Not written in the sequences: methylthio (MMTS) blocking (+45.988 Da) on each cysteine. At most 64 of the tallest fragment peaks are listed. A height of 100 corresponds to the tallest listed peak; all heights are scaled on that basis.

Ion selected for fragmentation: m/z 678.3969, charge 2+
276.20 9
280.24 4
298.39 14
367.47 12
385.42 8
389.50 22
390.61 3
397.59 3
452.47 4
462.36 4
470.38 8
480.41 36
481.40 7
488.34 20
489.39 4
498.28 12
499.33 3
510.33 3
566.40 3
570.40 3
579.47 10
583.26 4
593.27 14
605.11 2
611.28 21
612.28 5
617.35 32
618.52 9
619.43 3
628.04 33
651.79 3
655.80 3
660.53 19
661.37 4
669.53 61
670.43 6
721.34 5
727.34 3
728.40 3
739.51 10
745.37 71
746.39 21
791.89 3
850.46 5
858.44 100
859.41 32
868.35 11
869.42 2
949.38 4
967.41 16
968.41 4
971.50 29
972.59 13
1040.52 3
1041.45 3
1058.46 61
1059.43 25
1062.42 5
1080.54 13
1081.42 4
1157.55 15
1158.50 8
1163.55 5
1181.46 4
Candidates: {"TPVSILQEVLTR": "99%"}
Modified residues: none | Chemical formula: C60H106N16O19 | Calculated monoisotopic mass: 1354.7820 Da | Precursor error: -2.0 ppm | Explained intensity: 87% | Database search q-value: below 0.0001 | Protein: DRBM domain-containing protein (BEMITA_LOCUS9464, A0A9P0C9C2) | Taxon: Bemisia tabaci | Neutral mass: 1354.779 Da | Order not shown by the fragments: none
Explained peaks: y2 at 276.20, y4 at 488.34, y5 at 617.35, y6 at 745.37, y7 at 858.44, y8 at 971.50, y9 at 1058.46, y10 at 1157.55, y10++ at 579.47, y11++ at 628.04, b3 at 298.39, b5 at 498.28, b6 at 611.28, b7 at 739.51, b8 at 868.35, b9 at 967.41, b10 at 1080.54, b11 at 1181.46, y6-H2O at 727.34, y6-NH3 at 728.40, y9-H2O at 1040.52, y9-NH3 at 1041.45, b3-H2O at 280.24, b5-H2O at 480.41, b6-H2O at 593.27, b7-H2O at 721.34, b8-H2O at 850.46, b9-H2O at 949.38, b10-H2O at 1062.42, b11-H2O at 1163.55, precursor-H2O++ at 669.53, b5-H2O iso1 at 481.40, y4 iso1 at 489.39, b5 iso1 at 499.33, b6 iso1 at 612.28, y5 iso1 at 618.52, y6 iso1 at 746.39, y7 iso1 at 859.41, b8 iso1 at 869.42, b9 iso1 at 968.41, y8 iso1 at 972.59, y9 iso1 at 1059.43, b10 iso1 at 1081.42, y10 iso1 at 1158.50

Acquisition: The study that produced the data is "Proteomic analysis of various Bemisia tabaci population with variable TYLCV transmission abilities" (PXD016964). Origin (species): Bemisia tabaci. Experimental condition: material: whole adult insects; medium: cotton seedlings. The peptides result from digestion with trypsin. Measurements were performed with LTQ Orbitrap Velos as the instrument. Fragments were measured at unit resolution, so match them within 0.5 m/z.